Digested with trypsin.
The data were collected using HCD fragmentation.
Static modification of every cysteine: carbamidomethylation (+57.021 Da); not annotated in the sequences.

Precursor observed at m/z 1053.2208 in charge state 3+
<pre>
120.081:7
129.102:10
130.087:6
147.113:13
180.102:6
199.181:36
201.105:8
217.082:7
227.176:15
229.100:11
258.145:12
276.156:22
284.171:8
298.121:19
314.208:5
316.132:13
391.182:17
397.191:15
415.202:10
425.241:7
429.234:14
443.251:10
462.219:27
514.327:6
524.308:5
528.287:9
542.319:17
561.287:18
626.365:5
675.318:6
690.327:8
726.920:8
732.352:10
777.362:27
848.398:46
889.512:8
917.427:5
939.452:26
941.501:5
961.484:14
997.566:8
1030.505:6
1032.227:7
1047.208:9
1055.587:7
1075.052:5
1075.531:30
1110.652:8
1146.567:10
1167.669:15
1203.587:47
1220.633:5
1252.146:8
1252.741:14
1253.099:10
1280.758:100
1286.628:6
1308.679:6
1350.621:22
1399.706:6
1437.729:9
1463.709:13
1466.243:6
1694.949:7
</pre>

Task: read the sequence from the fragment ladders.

Precursor m/z 1053.2208 at 3+ works out to 3156.641 Da neutral mass.

y-ion series, C-terminus onward, starting at 19.018 (water plus a proton):
y1 147.113: +128.095 = K
y2 276.156: +129.043 = E
y3 391.182: +115.026 = D
y4 462.219: +71.037 = A
y5 561.287: +99.068 = V
y6 690.327: +129.040 = E
y7 777.362: +87.035 = S
y8 848.398: +71.036 = A
y9 961.484: +113.086 = L/I
y10 1075.531: +114.047 = N
y11 1146.567: +71.036 = A
y12 1203.587: +57.020 = G
y13 1350.621: +147.034 = M(+15.99)
y14 1463.709: +113.088 = L/I
Remainder from the last y ion to MH+: 1693.94 = an open gap

The b series is read from the N-terminus and starts from a proton (1.007):
b2 227.176: +226.169 = perhaps L/I + L/I
b3 314.208: +87.032 = S
b4 443.251: +129.043 = E
b5 542.319: +99.068 = V
b? 997.566: +455.247 = an open gap
b? 1110.652: +113.086 = L/I
b? 1167.669: +57.017 = G
b? 1280.758: +113.089 = L/I
b? 1694.949: +414.191 = an open gap

These singly charged ions give only part of the sequence: {226.169}SEV{455.247}LGL{414.191}LM(ox)GANLASEVADEK. Any L could be I.

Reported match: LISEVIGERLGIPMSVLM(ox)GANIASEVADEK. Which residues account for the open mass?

Gap 226.169 -> LI (226.168)
Gap 455.247 -> IGER (455.249)
Gap 414.191 -> PMSV (414.194)
Whole peptide: calculated 3156.641 Da, measured 3156.641.

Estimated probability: 99%
What each peak is: y(1) = 147.113; y(2) = 276.156; y(3) = 391.182; y(4) = 462.219; y(5) = 561.287; y(6) = 690.327; y(7) = 777.362; y(8) = 848.398; y(9) = 961.484; y(10) = 1075.531; y(11) = 1146.567; y(12) = 1203.587; y(13) = 1350.621; y(14) = 1463.709; y(14)^2 = 732.352; y(18)^2 = 939.452; y(25)^2 = 1308.679; y(28)^2 = 1466.243; b(2) = 227.176; b(3) = 314.208; b(4) = 443.251; b(5) = 542.319; b(9) = 997.566; b(10) = 1110.652; b(11) = 1167.669; b(12) = 1280.758; b(16) = 1694.949; y(1)-H2O = 129.102; y(1)-NH3 = 130.087; y(2)-H2O = 258.145; y(13)-CH4SO = 1286.628; y(14)-CH4SO = 1399.706; b(4)-H2O = 425.241; b(5)-H2O = 524.308; a(2) = 199.181; a(5) = 514.327; parent-H2O^3 = 1047.208; int PM-CO = 201.105; int SE = 217.082; int PM = 229.100; int PMS-H2O = 298.121; int PMS = 316.132; int PMSV = 415.202; int ISEV = 429.234; int PMSVL = 528.287; int PMSVLM(ox) = 675.318